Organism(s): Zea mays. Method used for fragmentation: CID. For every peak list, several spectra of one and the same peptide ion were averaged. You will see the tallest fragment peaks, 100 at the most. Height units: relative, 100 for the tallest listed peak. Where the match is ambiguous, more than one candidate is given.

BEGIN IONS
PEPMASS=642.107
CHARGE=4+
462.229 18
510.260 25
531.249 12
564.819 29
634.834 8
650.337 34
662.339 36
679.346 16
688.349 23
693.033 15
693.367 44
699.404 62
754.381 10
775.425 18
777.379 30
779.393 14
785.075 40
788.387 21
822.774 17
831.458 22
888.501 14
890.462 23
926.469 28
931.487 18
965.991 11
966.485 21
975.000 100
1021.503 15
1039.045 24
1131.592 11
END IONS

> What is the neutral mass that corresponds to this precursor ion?
Neutral mass = 4 × (m/z − 1.00728) = 2564.399 Da.

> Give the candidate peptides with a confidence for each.
VLYIKPPANTLSHNELLSLWEK
How sure: 0.99

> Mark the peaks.
462.229 [y3] | 634.834 [y10^2] | 650.337 [y17^3] | 662.339 [y5] | 693.033 [y18^3] | 775.425 [y6] | 785.075 [y20^3] | 822.774 [y21^3] | 888.501 [y7] | 926.469 [y16^2] | 965.991 [y17-H2O^2] | 966.485 [y17-NH3^2] | 975.000 [y17^2] | 1039.045 [y18^2] | 1131.592 [y9]

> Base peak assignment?
m/z 975.000 = y17^2; the last 17 residues (PPANTLSHNELLSLWEK), charge 2+.

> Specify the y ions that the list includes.
y3, y5, y6, y7, y9, y10, y16, y17, y18, y20 and y21.

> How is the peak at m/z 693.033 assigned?
The ion y18^3 gives the peak at m/z 693.033; it corresponds to the last 18 residues (KPPANTLSHNELLSLWEK), charge 3+.

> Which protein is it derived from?
Isoflavone reductase homolog IRL (IRL, P52580), residues 212 to 233.